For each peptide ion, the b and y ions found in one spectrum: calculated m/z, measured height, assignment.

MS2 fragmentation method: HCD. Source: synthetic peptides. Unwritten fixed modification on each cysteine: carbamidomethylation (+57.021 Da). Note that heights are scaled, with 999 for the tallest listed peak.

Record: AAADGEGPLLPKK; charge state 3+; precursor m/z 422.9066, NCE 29
143.08 : 759 "b2"
147.11 : 367 "y1"
214.12 : 93 "b3"
275.21 : 65 "y2"
329.15 : 47 "b4"
348.24 : 76 "y6++"
372.26 : 999 "y3"
376.76 : 243 "y7++"
469.79 : 385 "y9++"
485.34 : 289 "y4"
527.30 : 481 "y10++"
562.82 : 700 "y11++"
598.34 : 252 "y12++"
598.43 : 83 "y5"
695.48 : 207 "y6"
752.50 : 530 "y7"
881.55 : 74 "y8"
938.57 : 186 "y9"
1053.59 : 78 "y10"

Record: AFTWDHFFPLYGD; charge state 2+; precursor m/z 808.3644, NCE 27
134.04 : 71 "y1"
191.07 : 196 "y2"
354.13 : 755 "y3"
564.27 : 623 "y5"
575.26 : 284 "b9++"
631.80 : 114 "b10++"
758.33 : 99 "b6"
905.39 : 335 "b7"
1052.46 : 999 "b8"
1262.60 : 924 "b10"

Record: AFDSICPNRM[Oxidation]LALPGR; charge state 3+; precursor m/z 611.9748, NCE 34
175.12 : 439 "y1"
219.11 : 386 "b2"
329.19 : 258 "y3"
334.14 : 143 "b3"
421.17 : 66 "b4"
442.28 : 89 "y4"
513.31 : 153 "y5"
570.82 : 464 "y10++"
650.83 : 764 "y11++"
707.38 : 254 "y12++"
750.89 : 597 "y13++"
808.41 : 999 "y14++"
881.94 : 49 "y15++"

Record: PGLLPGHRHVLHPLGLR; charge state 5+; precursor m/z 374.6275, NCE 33
155.08 : 694 "b2"
175.12 : 494 "y1"
268.17 : 758 "b3"
269.17 : 114 "y7+++"
278.18 : 381 "y5++"
345.22 : 850 "y3"
346.71 : 71 "y6++"
381.25 : 165 "b4"
445.60 : 84 "y11+++"
458.31 : 737 "y4"
464.61 : 110 "y12+++"
483.28 : 177 "b9++"
496.96 : 237 "y13+++"
521.32 : 57 "y9++"
532.81 : 116 "b10++"
535.32 : 51 "b6"
555.36 : 999 "y5"
589.35 : 54 "b11++"
692.42 : 84 "y6"
696.41 : 69 "y12++"

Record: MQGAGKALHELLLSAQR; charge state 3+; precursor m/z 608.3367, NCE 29
175.12 : 61 "y1"
260.11 : 269 "b2"
303.18 : 18 "y2"
317.13 : 73 "b3"
374.21 : 41 "y3"
388.16 : 21 "b4"
447.73 : 51 "b9++"
461.25 : 219 "y4"
512.26 : 178 "b10++"
533.80 : 57 "y9++"
568.80 : 147 "b11++"
573.28 : 10 "b6"
574.33 : 545 "y5"
590.35 : 18 "y10++"
625.34 : 109 "b12++"
681.88 : 28 "b13++"
687.41 : 249 "y6"
689.91 : 14 "y12++"
718.42 : 134 "y13++"
725.40 : 17 "b14++"
753.94 : 73 "y14++"
757.40 : 19 "b8"
782.45 : 999 "y15++"
800.50 : 194 "y7"
846.48 : 84 "y16++"
894.46 : 19 "b9"
929.54 : 158 "y8"
1066.60 : 90 "y9"
1179.68 : 35 "y10"
1250.72 : 39 "y11"

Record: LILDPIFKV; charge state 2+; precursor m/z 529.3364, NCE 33
118.09 : 9 "y1"
227.18 : 576 "b2"
246.18 : 239 "y2"
302.20 : 101 "y5++"
340.26 : 28 "b3"
359.71 : 6 "y6++"
393.25 : 368 "y3"
455.29 : 40 "b4"
506.33 : 35 "y4"
552.34 : 27 "b5"
603.39 : 999 "y5"
665.42 : 10 "b6"
718.41 : 181 "y6"
812.49 : 6 "b7"
831.50 : 556 "y7"
944.58 : 94 "y8"

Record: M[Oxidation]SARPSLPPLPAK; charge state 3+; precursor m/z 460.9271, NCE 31
147.11 : 373 "y1"
218.15 : 105 "y2"
231.61 : 24 "b4++"
235.07 : 55 "b2"
263.17 : 57 "y5++"
280.14 : 13 "b5++"
311.70 : 892 "y6++"
315.20 : 999 "y3"
323.65 : 101 "b6++"
380.19 : 52 "b7++"
428.29 : 75 "y4"
428.72 : 87 "b8++"
462.21 : 40 "b4"
477.25 : 45 "b9++"
525.34 : 585 "y5"
533.79 : 24 "b10++"
538.33 : 21 "y10++"
573.85 : 115 "y11++"
617.37 : 181 "y12++"
622.39 : 832 "y6"
646.30 : 211 "b6"
759.38 : 414 "b7"
919.56 : 87 "y9"
1066.57 : 19 "b10"

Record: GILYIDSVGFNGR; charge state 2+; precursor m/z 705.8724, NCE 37
171.11 : 590 "b2"
175.12 : 113 "y1"
232.14 : 78 "y2"
284.20 : 642 "b3"
346.18 : 87 "y3"
447.26 : 63 "b4"
493.25 : 93 "y4"
550.27 : 564 "y5"
649.34 : 222 "y6"
736.37 : 991 "y7"
851.40 : 999 "y8"
964.48 : 737 "y9"
1127.55 : 475 "y10"
1240.63 : 81 "y11"

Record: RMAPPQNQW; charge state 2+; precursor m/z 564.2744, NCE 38
205.10 : 242 "y1"
228.62 : 136 "b4++"
277.15 : 56 "b5++"
288.15 : 117 "b2"
359.19 : 999 "b3"
398.20 : 52 "b7++"
456.24 : 338 "b4"
462.23 : 48 "b8++"
553.29 : 38 "b5"
672.31 : 40 "y5"
681.35 : 480 "b6"
769.36 : 107 "y6"
795.39 : 238 "b7"
923.45 : 105 "b8"

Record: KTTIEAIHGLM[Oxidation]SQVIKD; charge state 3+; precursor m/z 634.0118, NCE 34
134.04 : 105 "y1"
230.15 : 109 "b2"
262.14 : 999 "y2"
331.20 : 30 "b3"
375.22 : 191 "y3"
444.28 : 26 "b4"
447.76 : 54 "b8++"
474.29 : 44 "y4"
476.27 : 98 "b9++"
532.81 : 109 "b10++"
572.29 : 132 "y10++"
573.32 : 52 "b5"
606.33 : 201 "b11++"
644.36 : 105 "b6"
649.84 : 174 "b12++"
664.36 : 72 "y12++"
689.38 : 67 "y6"
713.87 : 288 "b13++"
728.88 : 23 "y13++"
757.45 : 151 "b7"
763.41 : 117 "b14++"
785.42 : 51 "y14++"
835.94 : 77 "y15++"
836.42 : 111 "y7"
894.50 : 72 "b8"
949.50 : 43 "y8"
1006.52 : 145 "y9"
1064.61 : 35 "b10"
1143.58 : 87 "y10"

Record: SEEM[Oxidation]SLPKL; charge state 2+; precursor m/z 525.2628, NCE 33
132.10 : 62 "y1"
217.08 : 421 "b2"
260.20 : 194 "y2"
352.70 : 14 "y6++"
357.25 : 999 "y3"
417.23 : 17 "y7++"
470.33 : 88 "y4"
493.16 : 47 "b4"
557.37 : 171 "y5"
580.19 : 39 "b5"
693.28 : 22 "b6"
704.40 : 146 "y6"
833.44 : 317 "y7"
962.49 : 22 "y8"